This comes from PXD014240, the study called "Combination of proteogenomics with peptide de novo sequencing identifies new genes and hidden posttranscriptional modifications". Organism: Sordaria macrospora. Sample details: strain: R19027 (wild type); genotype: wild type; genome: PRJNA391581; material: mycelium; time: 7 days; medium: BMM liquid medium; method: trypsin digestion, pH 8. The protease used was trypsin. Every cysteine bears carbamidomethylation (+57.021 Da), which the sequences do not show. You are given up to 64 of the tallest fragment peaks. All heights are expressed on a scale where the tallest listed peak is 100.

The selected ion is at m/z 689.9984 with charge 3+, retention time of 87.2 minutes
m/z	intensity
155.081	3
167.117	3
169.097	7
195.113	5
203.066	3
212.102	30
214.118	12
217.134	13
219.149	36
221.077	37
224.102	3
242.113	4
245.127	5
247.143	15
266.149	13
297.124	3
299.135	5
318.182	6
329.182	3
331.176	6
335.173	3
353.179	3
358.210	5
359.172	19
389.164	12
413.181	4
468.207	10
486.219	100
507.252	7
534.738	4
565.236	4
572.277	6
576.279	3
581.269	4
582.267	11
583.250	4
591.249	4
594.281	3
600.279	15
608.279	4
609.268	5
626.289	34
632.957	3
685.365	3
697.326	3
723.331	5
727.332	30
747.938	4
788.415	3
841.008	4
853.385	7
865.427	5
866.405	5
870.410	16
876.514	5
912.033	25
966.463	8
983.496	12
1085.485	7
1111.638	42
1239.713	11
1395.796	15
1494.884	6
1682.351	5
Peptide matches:
- VNNPSNPFIPNFPGSPPASD | 0.90
Modified residues: none; Precursor mass error: +1.7 ppm; Matched intensity: 64%; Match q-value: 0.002; Protein: laccase (SMACR_08663, A0A8S8ZMV0); Organism: Sordaria macrospora; Precursor neutral mass: 2066.973 Da; Cleavage: one end was not made by the enzyme; Order not shown by the fragments: V1-N2, N3-N6, P10-F12, P13-S15, P17-A18, S19-D20
Fragment matches:
- y2, 221.08
- y4, 389.16
- y5, 486.22
- y8, 727.33
- y11, 1085.49
- b2, 214.12
- b6, 626.29
- b7, 723.33
- b8, 870.41
- b9, 983.50
- y2-H2O, 203.07
- y5-H2O, 468.21
- b6-H2O, 608.28
- b6-NH3, 609.27
- b8-NH3, 853.39
- b9-NH3, 966.46
- int(PG), 155.08
- int(PP-CO), 167.12
- int(PA), 169.10
- int(PP), 195.11
- int(NP), 212.10
- int(PF-CO), 217.13
- int(PGS-H2O), 224.10
- int(PGS), 242.11
- int(PF), 245.13
- int(PPA), 266.15
- int(NPS), 299.14
- int(SPPA), 353.18
- int(PFI), 358.21
- int(NPF), 359.17
- int(NNPS), 413.18
- int(PGSPPA), 507.25
- int(PNFPGS), 600.28